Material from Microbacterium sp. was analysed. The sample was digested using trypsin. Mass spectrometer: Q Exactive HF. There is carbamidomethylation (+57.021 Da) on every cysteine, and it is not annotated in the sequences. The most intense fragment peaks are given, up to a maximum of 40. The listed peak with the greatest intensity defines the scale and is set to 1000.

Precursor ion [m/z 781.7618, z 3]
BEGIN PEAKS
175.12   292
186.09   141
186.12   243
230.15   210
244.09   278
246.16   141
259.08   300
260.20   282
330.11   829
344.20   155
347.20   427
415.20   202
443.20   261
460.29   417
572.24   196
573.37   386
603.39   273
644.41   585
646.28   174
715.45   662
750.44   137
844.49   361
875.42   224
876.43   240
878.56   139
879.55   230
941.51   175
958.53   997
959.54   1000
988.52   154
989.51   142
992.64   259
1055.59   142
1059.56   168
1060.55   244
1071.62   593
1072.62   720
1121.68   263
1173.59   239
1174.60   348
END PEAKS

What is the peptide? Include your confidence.
KTPGFTGADLANVLNEAALLTAR
Estimated probability: 0.99

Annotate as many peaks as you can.
175.12  y1
186.09  AN internal
230.15  b2
244.09  NE internal
246.16  y2
347.20  y3
460.29  y4
573.37  y5
644.41  y6
715.45  y7
844.49  y8
875.42  b9
876.43  b9 isotope
941.51  y9-NH3
958.53  y9
959.54  y9 isotope
988.52  b10
1059.56  b11
1071.62  y10
1072.62  y10 isotope
1173.59  b12
1174.60  b12 isotope

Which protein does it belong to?
ATP-dependent zinc metalloprotease FtsH (ftsH, A0A147EZ63, Microbacterium testaceum), residues 364 to 386 (not unique: other genes encoding it, 2).